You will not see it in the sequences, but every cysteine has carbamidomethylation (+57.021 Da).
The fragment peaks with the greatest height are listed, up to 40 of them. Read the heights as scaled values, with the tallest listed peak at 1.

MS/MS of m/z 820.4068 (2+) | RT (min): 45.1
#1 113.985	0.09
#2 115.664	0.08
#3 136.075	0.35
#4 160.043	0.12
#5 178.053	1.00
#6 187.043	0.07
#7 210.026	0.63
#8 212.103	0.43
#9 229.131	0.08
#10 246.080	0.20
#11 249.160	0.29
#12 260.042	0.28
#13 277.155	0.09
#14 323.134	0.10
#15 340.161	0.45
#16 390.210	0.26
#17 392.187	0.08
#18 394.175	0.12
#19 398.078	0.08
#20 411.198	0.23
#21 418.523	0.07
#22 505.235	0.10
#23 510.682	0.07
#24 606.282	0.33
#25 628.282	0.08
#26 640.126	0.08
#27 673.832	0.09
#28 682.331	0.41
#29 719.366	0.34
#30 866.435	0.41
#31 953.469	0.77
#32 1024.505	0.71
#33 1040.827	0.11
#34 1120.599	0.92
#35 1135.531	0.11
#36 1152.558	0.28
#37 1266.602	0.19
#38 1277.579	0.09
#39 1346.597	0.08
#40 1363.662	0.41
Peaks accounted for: {"390.210": "y3 +NTR", "505.235": "y4 +D", "606.282": "y5 +T", "719.366": "y6 +I", "866.435": "y7 +F", "953.469": "y8 +S", "1024.505": "y9 +A", "1152.558": "y10 +Q", "1266.602": "y11 +N", "1363.662": "y12 +P", "682.331": "y12(2+)", "277.155": "b2 +LY", "1135.531": "y10-NH3", "249.160": "a2", "212.103": "int(PN)", "340.161": "int(PNQ)", "411.198": "int(PNQA)", "136.075": "Y immonium"}
Candidates:
1) LYPNQASFITDNTR (very strong, 99%)
Modified residues: none
Molecular formula: C72H110N20O24
Theoretical neutral mass: 1638.8002 Da
Error: -0.7 ppm
Neutral mass: 1638.799 Da

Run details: The protease used was trypsin. Acquired on Q Exactive with HCD.